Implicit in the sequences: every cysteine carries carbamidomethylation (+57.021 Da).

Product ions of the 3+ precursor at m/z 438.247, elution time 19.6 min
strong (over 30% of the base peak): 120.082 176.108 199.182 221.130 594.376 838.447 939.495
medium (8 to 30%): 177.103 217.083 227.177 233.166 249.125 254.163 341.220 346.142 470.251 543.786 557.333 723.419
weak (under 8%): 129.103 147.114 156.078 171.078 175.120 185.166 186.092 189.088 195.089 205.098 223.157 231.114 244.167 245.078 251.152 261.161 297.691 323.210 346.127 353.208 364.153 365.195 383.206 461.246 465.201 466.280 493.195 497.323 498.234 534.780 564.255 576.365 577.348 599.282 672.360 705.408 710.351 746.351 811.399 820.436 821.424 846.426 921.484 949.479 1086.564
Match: IIFTDEPRPPK (0.99)
Modified residues: none
Share of listed intensity explained: 84%
Backbone bonds with an ion: 9 of 10
Protein: Putative succinate-semialdehyde dehydrogenase [NADP(+)] (gabD, A0A6G7GTI6)
Protein positions: 327-337
Protein's organism: Kuenenia stuttgartiensis
Observed mass: 1311.719 Da
Assignments:
- y5, 594.376
- F immonium, 120.082
- a2, 199.182
- y7, 838.447
- y8, 939.495
- FT-CO internal, 221.130
- y6, 723.419
- y3, 341.220
- PR internal, 254.163
- IF-CO internal, 233.166
- TD internal, 217.083
- b2, 227.177
- FT internal, 249.125
- y8 2+, 470.251
- FTD-H2O internal, 346.142
- y9 2+, 543.786
- y6-H2O, 705.408
- y1-H2O, 129.103
- FT-H2O internal, 231.114
- FTD internal, 364.153
- y5 2+, 297.691
- y6-H2O 2+, 353.208
- DEPR internal, 498.234
- DE internal, 245.078
- y2, 244.167
- IF internal, 261.161
- y9, 1086.564
- EPR-H2O internal, 365.195
- y9-H2O 2+, 534.780
- TD-CO internal, 189.088
- y5-NH3, 577.348
- TDE internal, 346.127
- y4, 497.323
- y1, 147.114
- y8-H2O, 921.484
- y7-H2O, 820.436
- EPR internal, 383.206
- y8-H2O 2+, 461.246
- y7-NH3, 821.424
- y3-H2O, 323.210
- FTDE internal, 493.195

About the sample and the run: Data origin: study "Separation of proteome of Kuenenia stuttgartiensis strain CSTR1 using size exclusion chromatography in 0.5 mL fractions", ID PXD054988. Sample species: Candidatus Kuenenia stuttgartensis. The sample: run type: fraction series; strain: CSTR1; material: cell extract; extract: size exclusion fraction F17 (0.5 mL); fraction: F17. Protein cleavage by trypsin. These are HCD spectra acquired on Orbitrap Fusion.